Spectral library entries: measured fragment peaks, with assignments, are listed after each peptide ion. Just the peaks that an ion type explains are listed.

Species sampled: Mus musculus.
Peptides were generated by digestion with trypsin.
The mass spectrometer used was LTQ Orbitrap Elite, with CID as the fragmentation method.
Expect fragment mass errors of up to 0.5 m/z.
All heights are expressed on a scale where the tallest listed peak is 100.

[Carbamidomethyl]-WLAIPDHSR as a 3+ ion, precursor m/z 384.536
306.13/100% y5²⁺
398.36/63% y7²⁺
454.94/51% y8²⁺
329.23/41% a2
611.33/34% y5
175.11/33% y1
357.20/27% b2
362.81/22% y6²⁺
612.35/9% y5 M+1
Confidence: 90%